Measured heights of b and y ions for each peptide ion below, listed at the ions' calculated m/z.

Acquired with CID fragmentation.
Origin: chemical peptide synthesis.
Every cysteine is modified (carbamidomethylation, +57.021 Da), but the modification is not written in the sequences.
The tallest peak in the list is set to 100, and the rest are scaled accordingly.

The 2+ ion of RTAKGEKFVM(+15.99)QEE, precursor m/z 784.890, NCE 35
405.162 11 y3+
457.288 18 b4+
509.296 7 b9++
552.197 14 y4+
582.813 11 b10++
620.798 7 y10++
643.352 21 b6+
646.843 32 b11++
651.265 7 y5+
706.840 4 y12++
711.364 100 b12++
771.447 29 b7+
918.516 29 b8+
926.429 14 y7+
1017.584 54 b9+
1112.493 11 y9+
1164.619 14 b10+

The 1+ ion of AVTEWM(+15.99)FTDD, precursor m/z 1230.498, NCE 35
587.282 13 b5+
644.223 29 y5+
734.318 48 b6+
830.303 37 y6+
881.386 62 b7+
959.345 9 y7+
982.434 57 b8+
1060.393 41 y8+
1097.461 100 b9+
1159.461 3 y9+

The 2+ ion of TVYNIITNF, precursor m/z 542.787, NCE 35
166.086 9 y1+
201.123 4 b2+
280.129 13 y2+
364.187 15 b3+
381.177 75 y3+
478.230 31 b4+
494.261 100 y4+
591.314 74 b5+
607.345 4 y5+
704.398 88 b6+
721.388 4 y6+
805.445 13 b7+
884.451 19 y7+
919.488 19 b8+

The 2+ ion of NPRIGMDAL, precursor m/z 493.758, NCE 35
203.139 10 y2+
318.166 3 y3+
335.179 1 b6++
368.204 4 b3+
392.692 10 b7++
428.211 100 b8++
436.737 17 y8++
449.206 4 y4+
481.288 6 b4+
506.228 1 y5+
538.310 5 b5+
619.312 4 y6+
669.350 7 b6+
775.413 2 y7+
784.377 7 b7+
855.414 16 b8+
872.466 2 y8+

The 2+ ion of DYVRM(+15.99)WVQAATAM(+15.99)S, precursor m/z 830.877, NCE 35
279.098 1 b2+
324.122 13 y3+
378.166 2 b3+
483.729 1 b7++
496.207 17 y5+
534.267 5 b4+
547.758 1 b8++
567.244 20 y6+
583.277 2 b9++
618.795 1 b10++
642.297 5 y11++
669.319 8 b11++
681.302 7 b5+
691.831 9 y12++
695.303 63 y7+
704.838 1 b12++
773.363 10 y13++
794.371 29 y8+
867.382 20 b6+
966.450 100 b7+
980.451 6 y9+
1094.509 56 b8+
1127.486 6 y10+
1165.546 60 b9+
1236.583 2 b10+
1283.587 6 y11+
1337.631 41 b11+

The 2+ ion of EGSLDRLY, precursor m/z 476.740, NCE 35
182.081 100 y1+
187.071 2 b2+
274.103 3 b3+
295.165 19 y2+
340.192 7 y5++
383.708 10 y6++
386.203 5 b7++
387.187 3 b4+
451.266 47 y3+
566.293 84 y4+
658.315 3 b6+
679.377 12 y5+
766.409 9 y6+
771.400 24 b7+